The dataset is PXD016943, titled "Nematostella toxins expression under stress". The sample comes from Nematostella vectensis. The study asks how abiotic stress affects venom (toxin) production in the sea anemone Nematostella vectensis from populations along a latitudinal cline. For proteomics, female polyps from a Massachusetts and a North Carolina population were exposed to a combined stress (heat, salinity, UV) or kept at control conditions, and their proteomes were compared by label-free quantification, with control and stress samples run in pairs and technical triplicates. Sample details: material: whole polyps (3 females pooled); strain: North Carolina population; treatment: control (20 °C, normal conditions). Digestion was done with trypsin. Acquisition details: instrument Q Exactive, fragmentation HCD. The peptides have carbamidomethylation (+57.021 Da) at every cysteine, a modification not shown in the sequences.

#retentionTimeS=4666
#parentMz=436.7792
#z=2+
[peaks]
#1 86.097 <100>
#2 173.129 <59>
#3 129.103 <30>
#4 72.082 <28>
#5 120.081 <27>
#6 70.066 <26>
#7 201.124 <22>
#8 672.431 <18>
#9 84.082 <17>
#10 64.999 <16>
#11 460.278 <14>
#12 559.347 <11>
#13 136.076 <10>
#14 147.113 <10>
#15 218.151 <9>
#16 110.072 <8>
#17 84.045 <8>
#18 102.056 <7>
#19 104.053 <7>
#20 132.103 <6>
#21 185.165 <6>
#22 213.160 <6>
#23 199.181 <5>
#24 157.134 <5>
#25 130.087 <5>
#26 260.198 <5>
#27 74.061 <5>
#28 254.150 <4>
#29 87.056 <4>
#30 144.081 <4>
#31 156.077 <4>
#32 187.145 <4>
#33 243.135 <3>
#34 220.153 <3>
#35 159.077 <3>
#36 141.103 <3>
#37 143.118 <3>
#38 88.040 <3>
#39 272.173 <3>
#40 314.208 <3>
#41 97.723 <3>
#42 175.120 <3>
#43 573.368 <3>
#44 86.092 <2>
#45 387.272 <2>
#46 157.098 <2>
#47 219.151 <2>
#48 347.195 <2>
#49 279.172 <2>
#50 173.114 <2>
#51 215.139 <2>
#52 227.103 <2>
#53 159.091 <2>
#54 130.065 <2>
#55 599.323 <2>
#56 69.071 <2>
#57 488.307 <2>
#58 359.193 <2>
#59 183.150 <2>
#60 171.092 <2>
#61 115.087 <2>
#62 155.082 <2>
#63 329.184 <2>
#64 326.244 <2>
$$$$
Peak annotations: 72.082 -> imm(V); 84.045 -> imm(E-H2O); 84.082 -> imm(K-NH3); 86.097 -> imm(L/I); 102.056 -> imm(E); 129.103 -> y1-H2O; 130.087 -> y1-NH3; 147.113 -> y1; 173.129 -> a2; 185.165 -> int LV-CO; 201.124 -> b2; 213.160 -> int LV; 215.139 -> int LE-CO; 218.151 -> y2; 243.135 -> int LE; 314.208 -> b3; 326.244 -> int LLV; 329.184 -> y3-H2O; 347.195 -> y3; 460.278 -> y4; 559.347 -> y5; 672.431 -> y6
Rank 1: SLLVLEAK
Confidence: 99%
Could also be: n/a
Modifications: none
Formula: C40H73N9O12
Monoisotopic mass: 871.5379 Da
Mass error: +6.8 ppm
Intensity explained: 65%
Bonds covered: 6 of 7
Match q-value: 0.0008
Protein match: Vacuolar protein-sorting-associated protein 25 (NEMVEDRAFT_v1g161954, A7RRM9)
Location: 151-158
Order taken from the database: S1-L2